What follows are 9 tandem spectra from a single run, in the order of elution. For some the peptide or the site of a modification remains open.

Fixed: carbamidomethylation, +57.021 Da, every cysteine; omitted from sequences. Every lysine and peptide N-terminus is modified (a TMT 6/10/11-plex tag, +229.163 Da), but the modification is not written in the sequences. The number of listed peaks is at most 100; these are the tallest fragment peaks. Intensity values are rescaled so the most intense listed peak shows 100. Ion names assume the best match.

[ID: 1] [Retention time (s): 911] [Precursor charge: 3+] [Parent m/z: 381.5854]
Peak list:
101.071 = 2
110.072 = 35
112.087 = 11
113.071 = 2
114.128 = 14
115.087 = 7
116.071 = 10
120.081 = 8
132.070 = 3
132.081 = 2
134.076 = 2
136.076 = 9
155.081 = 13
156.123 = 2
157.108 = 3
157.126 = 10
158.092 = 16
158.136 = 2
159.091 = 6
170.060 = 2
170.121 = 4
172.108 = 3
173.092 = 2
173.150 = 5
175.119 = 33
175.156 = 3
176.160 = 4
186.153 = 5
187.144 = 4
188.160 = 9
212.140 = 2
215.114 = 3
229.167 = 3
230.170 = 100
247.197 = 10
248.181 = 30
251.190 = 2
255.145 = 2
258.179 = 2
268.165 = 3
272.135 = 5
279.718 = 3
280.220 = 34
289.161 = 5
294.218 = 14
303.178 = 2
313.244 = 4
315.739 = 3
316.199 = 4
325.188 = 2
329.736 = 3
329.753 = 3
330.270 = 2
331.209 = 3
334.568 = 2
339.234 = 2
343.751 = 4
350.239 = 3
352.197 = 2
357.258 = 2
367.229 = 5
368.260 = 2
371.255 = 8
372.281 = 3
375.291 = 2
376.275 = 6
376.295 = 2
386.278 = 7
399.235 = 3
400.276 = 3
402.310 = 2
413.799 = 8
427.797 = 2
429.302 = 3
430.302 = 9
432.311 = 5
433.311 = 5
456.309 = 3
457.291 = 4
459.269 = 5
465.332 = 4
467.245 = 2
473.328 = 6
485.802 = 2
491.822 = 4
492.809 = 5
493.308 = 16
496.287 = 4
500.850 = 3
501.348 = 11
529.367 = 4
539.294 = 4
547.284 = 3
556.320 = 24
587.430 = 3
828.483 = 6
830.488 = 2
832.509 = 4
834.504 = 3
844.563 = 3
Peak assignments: imm(R-17) at 112.09 | y1-18 at 157.11 | y1-17 at 158.09 | y1 at 175.12 | y2-17 at 215.11 | intact tag at 230.17 | y3-17 at 272.14 | y3 at 289.16 | b1^2+ at 294.22 | b3^2+ at 371.26 | b4^2+ at 427.80 | b5^2+ at 456.31 | y5 at 459.27 | y6-17 at 539.29 | y6 at 556.32 | b1 at 587.43
Candidates, best first:
- KPGIGGR | 98%
Calculated monoisotopic mass: 1141.7337 Da
Protein's organism: Homo sapiens

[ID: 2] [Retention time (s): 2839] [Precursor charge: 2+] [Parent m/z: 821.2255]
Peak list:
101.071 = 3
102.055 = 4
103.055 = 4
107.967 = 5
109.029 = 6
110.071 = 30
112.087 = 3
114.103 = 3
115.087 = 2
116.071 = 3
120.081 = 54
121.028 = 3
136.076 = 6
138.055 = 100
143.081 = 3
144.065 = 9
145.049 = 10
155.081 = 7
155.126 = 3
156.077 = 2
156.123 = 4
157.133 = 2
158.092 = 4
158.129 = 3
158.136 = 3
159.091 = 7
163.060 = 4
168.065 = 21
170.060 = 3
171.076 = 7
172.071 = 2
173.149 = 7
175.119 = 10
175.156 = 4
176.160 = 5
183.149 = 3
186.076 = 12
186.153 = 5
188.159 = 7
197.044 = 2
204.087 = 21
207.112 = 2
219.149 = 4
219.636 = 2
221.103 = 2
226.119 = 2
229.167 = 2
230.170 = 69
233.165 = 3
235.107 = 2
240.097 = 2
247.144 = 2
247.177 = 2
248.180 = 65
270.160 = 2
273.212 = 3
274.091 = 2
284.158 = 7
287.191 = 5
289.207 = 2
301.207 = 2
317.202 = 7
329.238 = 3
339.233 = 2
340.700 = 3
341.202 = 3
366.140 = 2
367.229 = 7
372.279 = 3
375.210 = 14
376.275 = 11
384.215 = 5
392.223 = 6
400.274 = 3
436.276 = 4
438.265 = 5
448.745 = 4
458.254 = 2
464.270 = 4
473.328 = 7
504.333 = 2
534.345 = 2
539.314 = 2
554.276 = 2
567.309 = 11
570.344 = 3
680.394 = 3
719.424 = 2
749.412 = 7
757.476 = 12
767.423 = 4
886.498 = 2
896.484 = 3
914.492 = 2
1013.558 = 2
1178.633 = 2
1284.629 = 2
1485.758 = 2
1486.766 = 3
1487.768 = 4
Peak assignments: no assignments
Candidates, best first: unassigned

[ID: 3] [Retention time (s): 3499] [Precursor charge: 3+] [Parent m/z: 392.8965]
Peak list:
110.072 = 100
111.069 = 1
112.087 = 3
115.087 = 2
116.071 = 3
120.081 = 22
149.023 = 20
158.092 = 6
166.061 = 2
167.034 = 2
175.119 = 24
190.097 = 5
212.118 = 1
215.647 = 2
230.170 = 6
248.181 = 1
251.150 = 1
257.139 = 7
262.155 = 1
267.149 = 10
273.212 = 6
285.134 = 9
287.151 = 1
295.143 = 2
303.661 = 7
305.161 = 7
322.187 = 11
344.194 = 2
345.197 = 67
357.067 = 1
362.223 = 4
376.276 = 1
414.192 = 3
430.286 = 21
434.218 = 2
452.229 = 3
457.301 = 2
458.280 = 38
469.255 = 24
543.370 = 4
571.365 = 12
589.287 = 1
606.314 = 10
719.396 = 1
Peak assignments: imm(H) at 110.07 | imm(R-17) at 112.09 | imm(F) at 120.08 | y1-17 at 158.09 | y1 at 175.12 | intact tag at 230.17 | int. IH at 251.15 | int. HF-28 at 257.14 | int. FF-28 at 267.15 | int. HF at 285.13 | int. FF at 295.14 | y4^2+ at 303.66 | y2-17 at 305.16 | y2 at 322.19 | b1 at 345.20 | a2 at 430.29 | y3-17 at 452.23 | b2 at 458.28 | y3 at 469.26 | a3 at 543.37 | b3 at 571.37 | y4-17 at 589.29 | y4 at 606.31 | y5 at 719.40
Candidates, best first:
- DIIHFFR | 99%
Calculated monoisotopic mass: 1175.6654 Da
Protein's organism: Homo sapiens

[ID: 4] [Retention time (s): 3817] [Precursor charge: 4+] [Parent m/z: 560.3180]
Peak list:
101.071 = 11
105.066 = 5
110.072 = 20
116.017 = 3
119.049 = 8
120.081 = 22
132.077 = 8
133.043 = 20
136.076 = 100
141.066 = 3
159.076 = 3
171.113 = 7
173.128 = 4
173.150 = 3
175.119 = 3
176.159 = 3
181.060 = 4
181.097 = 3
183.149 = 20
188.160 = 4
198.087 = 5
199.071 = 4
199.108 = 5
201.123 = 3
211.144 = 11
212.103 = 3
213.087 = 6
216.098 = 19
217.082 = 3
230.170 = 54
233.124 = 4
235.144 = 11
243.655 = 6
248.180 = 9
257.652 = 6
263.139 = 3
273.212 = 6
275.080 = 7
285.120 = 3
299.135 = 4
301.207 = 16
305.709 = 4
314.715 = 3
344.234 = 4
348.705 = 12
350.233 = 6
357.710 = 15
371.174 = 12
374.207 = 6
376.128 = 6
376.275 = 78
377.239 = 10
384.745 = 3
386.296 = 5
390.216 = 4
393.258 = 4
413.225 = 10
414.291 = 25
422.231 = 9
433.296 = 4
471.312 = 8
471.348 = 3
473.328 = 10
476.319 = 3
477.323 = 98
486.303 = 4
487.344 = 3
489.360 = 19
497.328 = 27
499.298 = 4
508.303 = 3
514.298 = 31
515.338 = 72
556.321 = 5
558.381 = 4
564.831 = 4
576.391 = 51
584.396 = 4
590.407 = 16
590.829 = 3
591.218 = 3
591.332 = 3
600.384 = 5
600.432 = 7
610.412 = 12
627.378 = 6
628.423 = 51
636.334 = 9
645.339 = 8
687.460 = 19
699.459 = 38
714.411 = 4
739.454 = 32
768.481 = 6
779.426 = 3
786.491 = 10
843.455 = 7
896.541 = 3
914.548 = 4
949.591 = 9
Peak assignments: imm(Q) at 101.07 | imm(C(cam)) at 133.04 | imm(Y) at 136.08 | int. AS-18 at 141.07 | int. AS at 159.08 | int. VT-28 at 173.13 | int. PL-28 at 183.15 | int. SQ-18 at 198.09 | int. VT at 201.12 | int. PL at 211.14 | int. SQ at 216.10 | intact tag at 230.17 | int. YV-28 at 235.14 | int. YV at 263.14 | a1 at 273.21 | int. NC at 275.08 | b1 at 301.21 | int. CPL at 371.17 | int. PLY at 374.21 | int. TNC at 376.13 | y1 at 376.28 | a2 at 386.30 | b2 at 414.29 | y2 at 477.32 | a3 at 487.34 | b3-18 at 497.33 | b3 at 515.34 | y3-18 at 558.38 | y3 at 576.39 | a4 at 600.43 | b4-18 at 610.41 | b4 at 628.42 | b5 at 699.46 | y4 at 739.45 | b6-18 at 768.48 | b6 at 786.49 | b7-18 at 896.54 | b7 at 914.55 | y6 at 949.59
Candidates, best first:
- AITIASQTNCPLYVTK | 99%
Calculated monoisotopic mass: 2237.2495 Da
Protein's organism: Homo sapiens

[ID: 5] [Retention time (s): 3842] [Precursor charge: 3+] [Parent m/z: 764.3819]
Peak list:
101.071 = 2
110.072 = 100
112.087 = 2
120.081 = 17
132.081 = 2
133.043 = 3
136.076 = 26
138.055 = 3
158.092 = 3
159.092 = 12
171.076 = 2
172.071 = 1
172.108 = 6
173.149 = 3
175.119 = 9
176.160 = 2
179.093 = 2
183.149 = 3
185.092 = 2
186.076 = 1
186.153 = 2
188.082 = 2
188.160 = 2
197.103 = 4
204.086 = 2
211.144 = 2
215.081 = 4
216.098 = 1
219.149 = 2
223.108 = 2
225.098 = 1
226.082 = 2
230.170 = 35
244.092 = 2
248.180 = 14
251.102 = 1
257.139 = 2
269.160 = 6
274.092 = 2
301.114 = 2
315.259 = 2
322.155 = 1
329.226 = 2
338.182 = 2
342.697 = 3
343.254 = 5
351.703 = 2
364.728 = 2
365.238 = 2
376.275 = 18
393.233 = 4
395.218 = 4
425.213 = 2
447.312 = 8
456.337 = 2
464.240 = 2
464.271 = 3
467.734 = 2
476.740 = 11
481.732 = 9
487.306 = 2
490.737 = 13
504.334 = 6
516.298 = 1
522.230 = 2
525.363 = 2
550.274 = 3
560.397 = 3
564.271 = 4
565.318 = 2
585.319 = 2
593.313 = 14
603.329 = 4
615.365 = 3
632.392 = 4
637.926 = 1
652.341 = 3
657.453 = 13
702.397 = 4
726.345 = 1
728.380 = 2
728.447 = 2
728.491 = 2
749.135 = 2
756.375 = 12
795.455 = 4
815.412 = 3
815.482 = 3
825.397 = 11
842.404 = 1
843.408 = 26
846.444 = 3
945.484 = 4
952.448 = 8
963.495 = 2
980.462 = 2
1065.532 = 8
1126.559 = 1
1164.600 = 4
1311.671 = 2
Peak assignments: imm(H) at 110.07 | imm(R-17) at 112.09 | imm(F) at 120.08 | imm(Y) at 136.08 | y1-17 at 158.09 | int. GN at 172.07 | y1 at 175.12 | int. SH-28 at 197.10 | int. NE-28 at 216.10 | int. YS-28 at 223.11 | int. SH at 225.10 | int. NE-18 at 226.08 | intact tag at 230.17 | int. NE at 244.09 | int. YS at 251.10 | int. GNE at 301.11 | y2 at 338.18 | a1 at 365.24 | b1 at 393.23 | y3 at 425.21 | b2 at 464.27 | b6-18^2+ at 481.73 | b6^2+ at 490.74 | y4-17 at 522.23 | b7^2+ at 564.27 | a3 at 565.32 | b3 at 593.31 | y5 at 652.34 | a4 at 728.38 | b4 at 756.38 | a5 at 815.41 | b5-18 at 825.40 | b5 at 843.41 | y8 at 952.45 | b6 at 980.46 | y9 at 1065.53 | y10 at 1164.60 | y11 at 1311.67
Candidates, best first:
- YAEYSHFVLGNELNSYR | 99%
Calculated monoisotopic mass: 2290.1221 Da
Protein's organism: Homo sapiens
Apparently also in the isolation window: IISNASCTTNCLAPLAK (3+), giving y1 at 376.28 | y2 at 447.31 | b2 at 456.34 | y3 at 560.40 | y4 at 657.45 | b5 at 728.45 | y5 at 728.49 | b6 at 815.48

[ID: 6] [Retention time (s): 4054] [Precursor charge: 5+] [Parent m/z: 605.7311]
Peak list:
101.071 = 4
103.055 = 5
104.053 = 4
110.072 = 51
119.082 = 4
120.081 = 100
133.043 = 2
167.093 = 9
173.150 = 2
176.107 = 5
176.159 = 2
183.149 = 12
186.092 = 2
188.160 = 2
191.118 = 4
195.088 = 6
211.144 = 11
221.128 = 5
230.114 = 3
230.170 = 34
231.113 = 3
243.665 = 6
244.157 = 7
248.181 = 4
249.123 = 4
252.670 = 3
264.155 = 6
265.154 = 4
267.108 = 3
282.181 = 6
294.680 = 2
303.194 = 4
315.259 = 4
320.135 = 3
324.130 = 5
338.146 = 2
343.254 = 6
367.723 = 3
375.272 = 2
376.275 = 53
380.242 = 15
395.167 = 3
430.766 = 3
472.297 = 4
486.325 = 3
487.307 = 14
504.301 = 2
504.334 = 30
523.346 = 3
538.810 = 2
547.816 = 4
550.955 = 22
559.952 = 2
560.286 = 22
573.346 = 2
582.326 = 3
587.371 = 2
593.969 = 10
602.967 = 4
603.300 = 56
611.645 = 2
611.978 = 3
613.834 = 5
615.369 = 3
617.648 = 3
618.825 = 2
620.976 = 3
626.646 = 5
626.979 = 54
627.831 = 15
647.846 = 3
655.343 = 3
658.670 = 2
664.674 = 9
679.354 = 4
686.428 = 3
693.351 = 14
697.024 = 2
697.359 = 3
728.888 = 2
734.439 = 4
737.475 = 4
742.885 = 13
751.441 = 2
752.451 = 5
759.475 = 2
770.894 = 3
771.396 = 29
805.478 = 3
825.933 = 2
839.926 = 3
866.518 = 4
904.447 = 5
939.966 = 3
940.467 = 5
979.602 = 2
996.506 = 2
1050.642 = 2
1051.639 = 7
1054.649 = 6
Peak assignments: imm(Q) at 101.07 | imm(M) at 104.05 | imm(H) at 110.07 | imm(F) at 120.08 | imm(C(cam)) at 133.04 | int. GH-28 at 167.09 | int. LP-28 at 183.15 | int. GH at 195.09 | int. LP at 211.14 | int. TF-28 at 221.13 | int. TQ at 230.11 | intact tag at 230.17 | int. TF-18 at 231.11 | y2-17^2+ at 244.16 | int. TF at 249.12 | y2^2+ at 252.67 | int. HE at 267.11 | int. ALP at 282.18 | y3-17^2+ at 294.68 | y3^2+ at 303.19 | int. HEA-18 at 320.14 | int. GHE at 324.13 | int. HEA at 338.15 | y4-18^2+ at 367.72 | y1 at 376.28 | b3^2+ at 380.24 | int. GHEA at 395.17 | b4^2+ at 430.77 | y2-18 at 486.33 | y2-17 at 487.31 | b5^2+ at 504.30 | y2 at 504.33 | b6-18^2+ at 538.81 | b6^2+ at 547.82 | b11^3+ at 560.29 | y3-18 at 587.37 | b12^3+ at 603.30 | b7-18^2+ at 618.83 | b13^3+ at 626.98 | b7^2+ at 627.83 | b14^3+ at 664.67 | b8^2+ at 693.35 | b15^3+ at 697.02 | b15^3+ iso1 at 697.36 | y4-18 at 734.44 | b9^2+ at 742.89 | y4 at 752.45 | b3 at 759.48 | b10^2+ at 771.40 | y5-18 at 805.48 | b11^2+ at 839.93 | b12^2+ at 904.45 | b13^2+ at 939.97 | b13^2+ iso1 at 940.47 | b14^2+ at 996.51
Candidates, best first:
- KGDTFSCMVGHEALPLAFTQK | 99%
Calculated monoisotopic mass: 3023.6181 Da
Protein's organism: Homo sapiens

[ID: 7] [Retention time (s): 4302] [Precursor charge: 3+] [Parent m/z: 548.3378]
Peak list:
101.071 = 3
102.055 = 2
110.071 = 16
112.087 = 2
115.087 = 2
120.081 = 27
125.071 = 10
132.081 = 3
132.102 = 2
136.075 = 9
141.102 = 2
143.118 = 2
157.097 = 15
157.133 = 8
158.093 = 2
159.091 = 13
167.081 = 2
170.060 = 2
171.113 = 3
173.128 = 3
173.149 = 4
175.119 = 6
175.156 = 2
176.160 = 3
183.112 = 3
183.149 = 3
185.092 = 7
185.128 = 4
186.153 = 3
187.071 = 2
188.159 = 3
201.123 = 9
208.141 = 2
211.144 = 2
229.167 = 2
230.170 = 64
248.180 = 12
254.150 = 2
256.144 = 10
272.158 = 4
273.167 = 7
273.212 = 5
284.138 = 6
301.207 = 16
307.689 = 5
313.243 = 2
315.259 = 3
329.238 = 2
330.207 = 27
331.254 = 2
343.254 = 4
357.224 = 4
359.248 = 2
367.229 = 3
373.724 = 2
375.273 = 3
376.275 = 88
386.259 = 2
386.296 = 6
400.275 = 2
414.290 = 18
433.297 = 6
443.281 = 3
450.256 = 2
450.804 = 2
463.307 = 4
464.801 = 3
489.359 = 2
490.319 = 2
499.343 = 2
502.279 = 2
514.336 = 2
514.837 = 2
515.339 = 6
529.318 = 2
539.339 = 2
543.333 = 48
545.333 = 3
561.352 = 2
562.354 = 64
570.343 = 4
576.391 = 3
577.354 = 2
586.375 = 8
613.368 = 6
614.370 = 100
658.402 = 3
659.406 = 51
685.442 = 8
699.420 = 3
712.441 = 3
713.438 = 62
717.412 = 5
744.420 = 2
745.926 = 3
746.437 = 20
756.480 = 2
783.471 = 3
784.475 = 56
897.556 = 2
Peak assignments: imm(E) at 102.06 | int. AV-28 at 143.12 | int. SP-28 at 157.10 | int. AI-28 at 157.13 | imm(W) at 159.09 | int. SP-18 at 167.08 | int. AV at 171.11 | int. IS-28 at 173.13 | int. IS-18 at 183.11 | int. SP at 185.09 | int. AI at 185.13 | int. IS at 201.12 | intact tag at 230.17 | int. AIS-18 at 254.15 | int. PW-28 at 256.14 | int. AIS at 272.16 | y2-17^2+ at 273.17 | a1 at 273.21 | int. PW at 284.14 | b1 at 301.21 | y3^2+ at 330.21 | y1-17 at 359.25 | y4^2+ at 373.72 | y1 at 376.28 | a2 at 386.30 | b2 at 414.29 | a3 at 515.34 | b3 at 543.33 | y2-17 at 545.33 | y2 at 562.35 | a4 at 586.38 | b4 at 614.37 | y3 at 659.41 | a5 at 685.44 | b5 at 713.44 | y4 at 746.44 | a6 at 756.48 | b6 at 784.48 | b7 at 897.56
Candidates, best first:
- AIEAVAISPWK | 99%
Calculated monoisotopic mass: 1641.9860 Da
Protein's organism: Homo sapiens

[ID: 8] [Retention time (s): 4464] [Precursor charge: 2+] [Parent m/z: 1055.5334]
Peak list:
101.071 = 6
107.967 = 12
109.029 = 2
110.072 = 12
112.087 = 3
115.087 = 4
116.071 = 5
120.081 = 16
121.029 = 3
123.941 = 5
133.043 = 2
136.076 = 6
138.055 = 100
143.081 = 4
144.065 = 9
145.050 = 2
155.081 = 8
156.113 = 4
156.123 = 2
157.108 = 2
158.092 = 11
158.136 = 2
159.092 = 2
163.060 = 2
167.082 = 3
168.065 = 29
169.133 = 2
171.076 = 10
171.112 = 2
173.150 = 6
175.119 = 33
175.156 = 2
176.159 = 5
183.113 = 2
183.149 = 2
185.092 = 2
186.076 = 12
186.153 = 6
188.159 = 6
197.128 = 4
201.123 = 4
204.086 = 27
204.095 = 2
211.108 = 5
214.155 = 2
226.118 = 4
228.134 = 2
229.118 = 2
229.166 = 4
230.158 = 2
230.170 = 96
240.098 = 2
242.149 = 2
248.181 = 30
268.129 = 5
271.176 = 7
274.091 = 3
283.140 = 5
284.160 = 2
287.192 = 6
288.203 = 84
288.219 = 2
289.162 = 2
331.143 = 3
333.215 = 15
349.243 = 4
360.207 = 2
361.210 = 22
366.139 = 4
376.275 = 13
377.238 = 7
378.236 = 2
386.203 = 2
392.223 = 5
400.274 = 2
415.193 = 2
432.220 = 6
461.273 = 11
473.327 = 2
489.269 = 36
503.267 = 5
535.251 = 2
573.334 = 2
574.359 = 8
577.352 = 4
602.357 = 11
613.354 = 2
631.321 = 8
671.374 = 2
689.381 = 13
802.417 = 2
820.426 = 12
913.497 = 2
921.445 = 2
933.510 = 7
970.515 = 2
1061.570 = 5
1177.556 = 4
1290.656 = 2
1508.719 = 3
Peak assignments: imm(Q) at 101.07 | imm(R-17) at 112.09 | imm(C(cam)) at 133.04 | y1-18 at 157.11 | y1-17 at 158.09 | y1 at 175.12 | intact tag at 230.17 | y2-17 at 271.18 | y2 at 288.20 | int. CGL at 331.14 | a1 at 333.22 | b1 at 361.21 | y3-17 at 386.20 | a2 at 461.27 | b2 at 489.27 | y5 at 573.33 | a3 at 574.36 | b3 at 602.36 | b4-18 at 671.37 | b4 at 689.38 | b5-18 at 802.42 | b5 at 820.43 | y8 at 921.45 | b6 at 933.51 | b7 at 1061.57 | y10 at 1177.56 | y11 at 1290.66 | y13 at 1508.72
Candidates, best first:
- MQISMLQQSTCGLDLR | 99%
Calculated monoisotopic mass: 2109.0584 Da
Protein's organism: Homo sapiens

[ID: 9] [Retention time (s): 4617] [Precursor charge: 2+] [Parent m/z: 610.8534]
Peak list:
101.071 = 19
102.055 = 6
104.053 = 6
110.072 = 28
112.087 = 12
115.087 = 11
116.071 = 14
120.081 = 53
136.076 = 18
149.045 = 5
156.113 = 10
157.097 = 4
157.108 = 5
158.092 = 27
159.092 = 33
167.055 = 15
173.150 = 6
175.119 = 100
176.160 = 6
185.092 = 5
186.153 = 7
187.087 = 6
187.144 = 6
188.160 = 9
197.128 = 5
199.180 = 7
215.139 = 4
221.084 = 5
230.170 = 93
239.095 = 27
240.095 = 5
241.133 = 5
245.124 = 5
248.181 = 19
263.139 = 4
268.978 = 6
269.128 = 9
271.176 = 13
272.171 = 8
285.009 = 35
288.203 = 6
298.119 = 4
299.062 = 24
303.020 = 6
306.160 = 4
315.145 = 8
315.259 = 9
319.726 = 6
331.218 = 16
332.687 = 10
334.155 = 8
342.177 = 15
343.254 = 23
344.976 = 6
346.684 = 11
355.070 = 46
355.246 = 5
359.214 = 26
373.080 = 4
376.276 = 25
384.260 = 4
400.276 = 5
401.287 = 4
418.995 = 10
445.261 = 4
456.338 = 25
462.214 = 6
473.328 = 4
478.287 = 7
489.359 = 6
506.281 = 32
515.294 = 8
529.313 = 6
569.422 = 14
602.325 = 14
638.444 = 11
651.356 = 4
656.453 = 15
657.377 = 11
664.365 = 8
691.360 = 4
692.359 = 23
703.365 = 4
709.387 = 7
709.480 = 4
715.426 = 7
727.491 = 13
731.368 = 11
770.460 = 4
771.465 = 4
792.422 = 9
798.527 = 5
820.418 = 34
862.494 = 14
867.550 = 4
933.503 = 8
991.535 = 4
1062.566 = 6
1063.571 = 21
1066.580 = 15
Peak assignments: imm(Q) at 101.07 | imm(E) at 102.06 | imm(R-17) at 112.09 | imm(F) at 120.08 | y1-18 at 157.11 | y1-17 at 158.09 | imm(W) at 159.09 | y1 at 175.12 | intact tag at 230.17 | y2-17 at 271.18 | y2 at 288.20 | a1 at 331.22 | b1 at 359.21 | y3-17 at 384.26 | y3 at 401.29 | int. FWQ at 462.21 | a2 at 478.29 | b2 at 506.28 | a3 at 664.37 | b3 at 692.36 | y5 at 715.43 | a4 at 792.42 | b4 at 820.42 | y6 at 862.49 | b5 at 933.50
Candidates, best first:
- EFWQLLR | 98%
Calculated monoisotopic mass: 1219.6916 Da
Protein's organism: Homo sapiens

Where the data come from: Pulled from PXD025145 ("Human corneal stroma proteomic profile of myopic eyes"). organism=Homo sapiens. Cross-sectional case-control study comparing the corneal stroma proteome of eyes with low versus high myopia, using lenticules removed during small incision lenticule extraction surgery. Nine eyes per group were pooled into three mixtures per group, labelled with TMT and analysed together in one multiplex split into fractions; key proteins were validated by PRM. Protease: trypsin. Precursors were fragmented using HCD; instrument: Q Exactive.